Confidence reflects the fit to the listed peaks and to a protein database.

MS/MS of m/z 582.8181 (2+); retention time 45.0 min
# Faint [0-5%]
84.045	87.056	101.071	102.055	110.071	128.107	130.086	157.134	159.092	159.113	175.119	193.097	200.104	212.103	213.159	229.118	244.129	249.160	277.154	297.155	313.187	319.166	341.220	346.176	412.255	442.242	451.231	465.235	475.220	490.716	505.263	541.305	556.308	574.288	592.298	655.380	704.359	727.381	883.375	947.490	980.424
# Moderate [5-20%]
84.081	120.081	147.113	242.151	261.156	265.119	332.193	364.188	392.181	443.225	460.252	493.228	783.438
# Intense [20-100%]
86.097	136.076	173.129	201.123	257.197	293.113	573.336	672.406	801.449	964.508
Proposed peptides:
1. SLYEVLQANK - 99%
Modifications: none; Calculated mass: 1163.6186 Da; Precursor error: +2.6 ppm; Intensity explained: 88%; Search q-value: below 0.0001
Ion assignments:
84.05 immonium E-H2O
84.08 immonium K-NH3
86.10 immonium L/I
87.06 immonium N
101.07 immonium Q
102.06 immonium E
130.09 y1-NH3
136.08 immonium Y
147.11 y1
173.13 a2
200.10 int QA
201.12 b2
213.16 int VL
229.12 int EV
242.15 int LQ
244.13 y2-NH3
249.16 int LY-CO
261.16 y2
265.12 int YE-CO
277.15 int LY
293.11 int YE
313.19 int LQA
332.19 y3
341.22 int VLQ
346.18 b3-H2O
364.19 b3
392.18 int YEV
412.26 int VLQA
442.24 y4-H2O
443.23 y4-NH3
460.25 y4
465.24 a4
475.22 b4-H2O
493.23 b4
505.26 int LYEV
556.31 y5-NH3
573.34 y5
574.29 b5-H2O
592.30 b5
655.38 y6-NH3
672.41 y6
783.44 y7-H2O
801.45 y7
947.49 y8-NH3
964.51 y8

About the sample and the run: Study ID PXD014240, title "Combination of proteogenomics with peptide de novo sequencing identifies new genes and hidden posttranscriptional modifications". Taxon: Sordaria macrospora. Cleaved with trypsin.